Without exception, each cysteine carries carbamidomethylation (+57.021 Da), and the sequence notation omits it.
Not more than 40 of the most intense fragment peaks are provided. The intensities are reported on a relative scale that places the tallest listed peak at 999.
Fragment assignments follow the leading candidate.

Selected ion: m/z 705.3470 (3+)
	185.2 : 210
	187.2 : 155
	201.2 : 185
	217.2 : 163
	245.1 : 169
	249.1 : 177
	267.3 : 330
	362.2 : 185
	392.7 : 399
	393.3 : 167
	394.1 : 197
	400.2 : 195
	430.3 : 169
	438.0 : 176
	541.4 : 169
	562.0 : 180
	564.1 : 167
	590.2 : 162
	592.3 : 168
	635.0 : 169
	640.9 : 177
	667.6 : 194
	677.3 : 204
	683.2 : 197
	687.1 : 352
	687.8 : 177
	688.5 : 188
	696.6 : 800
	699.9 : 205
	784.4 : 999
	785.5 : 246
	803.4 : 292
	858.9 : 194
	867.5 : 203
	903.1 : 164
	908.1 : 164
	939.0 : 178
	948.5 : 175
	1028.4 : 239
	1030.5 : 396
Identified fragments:
590.2,y5
687.1,y6 +P
392.7,y7(2+) +P
1028.4,y9 +DE
564.1,y10(2+) +V
201.2,b2 +SI
400.2,b4 +QA
803.4,b7 +FQQ
592.3,b11-H2O(2+)
784.4,y7 or y14(2+)
Suggested sequence: SIQAFQQIAVDEPPPEGCK, 90%
Modified residues: only the fixed ones; Formula: C92H144N24O31S; Precursor mass error: +2.0 ppm; Bond coverage: 8 of 18; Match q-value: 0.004; Source protein: UDP-glucose:glycoprotein glucosyltransferase 1 (Uggt1, Q6P5E4); Protein positions: 130-148; Cleavage: one end was not made by the enzyme

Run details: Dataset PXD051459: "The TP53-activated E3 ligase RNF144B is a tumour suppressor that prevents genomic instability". Source species: Mus musculus. Digestion was done with trypsin. Instrument = Orbitrap Eclipse; fragmentation = HCD. Expect fragment mass errors of up to 0.5 m/z.